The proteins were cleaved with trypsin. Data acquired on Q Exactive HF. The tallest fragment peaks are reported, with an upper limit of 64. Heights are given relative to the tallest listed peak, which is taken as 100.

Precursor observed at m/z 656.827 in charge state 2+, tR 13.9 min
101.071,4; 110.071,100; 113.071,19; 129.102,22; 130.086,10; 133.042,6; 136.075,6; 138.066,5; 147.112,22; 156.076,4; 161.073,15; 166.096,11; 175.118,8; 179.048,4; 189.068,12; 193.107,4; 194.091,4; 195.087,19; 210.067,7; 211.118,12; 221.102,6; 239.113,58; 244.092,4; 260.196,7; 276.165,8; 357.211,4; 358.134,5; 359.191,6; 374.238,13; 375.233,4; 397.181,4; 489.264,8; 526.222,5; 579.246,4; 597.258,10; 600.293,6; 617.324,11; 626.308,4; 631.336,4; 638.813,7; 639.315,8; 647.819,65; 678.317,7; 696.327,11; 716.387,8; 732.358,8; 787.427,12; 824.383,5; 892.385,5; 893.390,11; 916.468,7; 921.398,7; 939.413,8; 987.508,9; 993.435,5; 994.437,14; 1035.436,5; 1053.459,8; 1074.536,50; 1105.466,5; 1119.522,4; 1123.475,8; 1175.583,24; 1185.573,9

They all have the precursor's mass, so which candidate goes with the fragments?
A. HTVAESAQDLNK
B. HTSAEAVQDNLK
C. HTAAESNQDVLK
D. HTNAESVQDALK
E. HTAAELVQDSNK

HTSAEAVQDNLK (B). The counts of b and y ions that match are 10 for A, 19 for B, 8 for C, 6 for D and 4 for E.

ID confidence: high
Fragment assignments: 101.071 = imm Q; 110.071 = imm H; 129.102 = y1-H2O; 130.086 = y1-NH3; 147.112 = y1; 211.118 = a2; 221.102 = b2-H2O; 239.113 = b2; 244.092 = internal QD; 260.196 = y2; 357.211 = y3-NH3; 358.134 = internal QDN; 374.238 = y3; 397.181 = b4; 489.264 = y4; 526.222 = b5; 579.246 = b6-H2O; 597.258 = b6; 600.293 = y5-NH3; 617.324 = y5; 647.819 = p-H2O++; 678.317 = b7-H2O; 696.327 = b7; 716.387 = y6; 787.427 = y7; 824.383 = b8; 916.468 = y8; 921.398 = b9-H2O; 939.413 = b9; 987.508 = y9; 1035.436 = b10-H2O; 1053.459 = b10; 1074.536 = y10; 1175.583 = y11